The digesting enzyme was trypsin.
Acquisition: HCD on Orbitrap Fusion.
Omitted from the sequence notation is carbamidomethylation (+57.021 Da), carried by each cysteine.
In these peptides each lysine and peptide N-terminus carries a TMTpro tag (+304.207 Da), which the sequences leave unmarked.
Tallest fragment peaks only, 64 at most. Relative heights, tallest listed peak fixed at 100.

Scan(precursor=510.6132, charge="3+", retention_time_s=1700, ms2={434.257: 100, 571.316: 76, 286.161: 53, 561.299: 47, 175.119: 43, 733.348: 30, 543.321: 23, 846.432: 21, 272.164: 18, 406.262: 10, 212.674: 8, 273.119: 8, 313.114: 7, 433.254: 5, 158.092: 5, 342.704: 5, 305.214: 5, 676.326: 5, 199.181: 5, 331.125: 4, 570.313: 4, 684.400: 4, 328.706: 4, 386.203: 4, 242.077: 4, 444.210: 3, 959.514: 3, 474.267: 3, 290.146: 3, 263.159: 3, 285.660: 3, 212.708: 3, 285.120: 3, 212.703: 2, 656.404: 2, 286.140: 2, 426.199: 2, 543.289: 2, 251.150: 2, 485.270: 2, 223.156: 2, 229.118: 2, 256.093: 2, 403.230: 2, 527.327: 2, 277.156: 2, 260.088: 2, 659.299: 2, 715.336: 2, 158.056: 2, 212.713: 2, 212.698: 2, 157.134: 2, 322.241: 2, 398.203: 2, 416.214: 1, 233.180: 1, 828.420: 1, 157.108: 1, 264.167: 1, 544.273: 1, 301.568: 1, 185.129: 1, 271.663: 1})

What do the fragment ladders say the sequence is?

Precursor at m/z 510.6132 and 3+, hence neutral mass 1528.818 Da.

y ladder, read from the C-terminal end, beginning with water plus a proton (19.018):
y1 175.119: +156.101 = R
y2 290.146: +115.027 = D
y3 403.230: +113.084 = L/I
y4 474.267: +71.037 = A
y5 561.299: +87.032 = S
y6 676.326: +115.027 = D
y7 733.348: +57.022 = G
y8 846.432: +113.084 = L/I
y9 959.514: +113.082 = L/I
From the last y ion to the intact peptide (MH+): 570.31 = a gap that fits E + H, after taking off the terminal +304.21 (order open)

The b-ion series, read from the N-terminus, with a start of 1.007 (one proton):
b1 434.257: +433.250 = E with the terminal +304.21
b2 571.316: +137.059 = H
b3 684.400: +113.084 = L/I

Matched peptide: EHLLGDSAIDR. Calculated mass: 1528.817 Da. These steps cannot tell L from I.

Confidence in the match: 0.99
Identified fragments: 434.257 is b1; 571.316 is b2; 286.161 is b2++; 561.299 is y5; 175.119 is y1; 733.348 is y7; 543.321 is a2; 846.432 is y8; 406.262 is a1; 273.119 is y2-NH3; 158.092 is y1-NH3; 342.704 is b3++; 305.214 is whole tag; 676.326 is y6; 331.125 is int(GDSA); 684.400 is b3; 386.203 is y3-NH3; 242.077 is int(GDS-H2O); 959.514 is y9; 474.267 is y4; 290.146 is y2; 656.404 is a3; 286.140 is int(LGD); 543.289 is y5-H2O; 251.150 is int(HL); 485.270 is b6++; 223.156 is int(HL-CO); 229.118 is int(ID); 403.230 is y3; 277.156 is b2-H2O++; 260.088 is int(GDS); 659.299 is y6-NH3; 715.336 is y7-H2O; 157.134 is int(AI-CO); 828.420 is y8-H2O; 157.108 is y1-H2O; 544.273 is y5-NH3; 185.129 is int(AI)